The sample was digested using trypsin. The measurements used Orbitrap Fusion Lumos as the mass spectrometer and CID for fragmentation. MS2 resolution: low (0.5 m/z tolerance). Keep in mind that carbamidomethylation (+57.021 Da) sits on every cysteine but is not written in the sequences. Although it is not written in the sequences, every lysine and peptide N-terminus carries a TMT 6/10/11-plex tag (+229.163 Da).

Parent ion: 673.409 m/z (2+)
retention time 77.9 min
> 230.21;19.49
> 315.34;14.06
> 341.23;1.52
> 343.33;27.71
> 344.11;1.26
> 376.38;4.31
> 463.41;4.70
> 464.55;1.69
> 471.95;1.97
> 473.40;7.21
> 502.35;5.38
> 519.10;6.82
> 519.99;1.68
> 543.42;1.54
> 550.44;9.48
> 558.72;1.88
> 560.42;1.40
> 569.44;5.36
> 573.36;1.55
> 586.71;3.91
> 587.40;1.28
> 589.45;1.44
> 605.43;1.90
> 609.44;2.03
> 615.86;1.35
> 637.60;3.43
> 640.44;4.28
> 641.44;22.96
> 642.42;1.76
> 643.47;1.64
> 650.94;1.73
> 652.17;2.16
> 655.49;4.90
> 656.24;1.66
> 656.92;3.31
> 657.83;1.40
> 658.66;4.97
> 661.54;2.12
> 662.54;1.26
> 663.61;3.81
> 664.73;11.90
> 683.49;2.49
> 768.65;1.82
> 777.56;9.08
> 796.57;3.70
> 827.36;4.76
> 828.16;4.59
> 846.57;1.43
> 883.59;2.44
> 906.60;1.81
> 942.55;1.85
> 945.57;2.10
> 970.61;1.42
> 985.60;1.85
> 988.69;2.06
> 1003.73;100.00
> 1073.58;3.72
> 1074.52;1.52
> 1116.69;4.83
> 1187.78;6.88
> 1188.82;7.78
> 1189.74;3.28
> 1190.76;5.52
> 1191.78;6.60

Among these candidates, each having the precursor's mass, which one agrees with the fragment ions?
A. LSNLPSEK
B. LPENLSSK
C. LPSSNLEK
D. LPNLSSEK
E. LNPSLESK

Choice B (LPENLSSK).

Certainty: 99%
Matched peaks: 1003.73 (y7) | 343.33 (b1) | 315.34 (a1) | 664.73 (precursor-H2O(2+)) | 550.44 (y3) | 777.56 (y5) | 502.35 (y7(2+)) | 569.44 (b3) | 655.49 (a4) | 463.41 (y2) | 376.38 (y1) | 663.61 (y4) | 796.57 (b5) | 683.49 (b4) | 883.59 (b6) | 464.55 (y2 13C) | 970.61 (b7)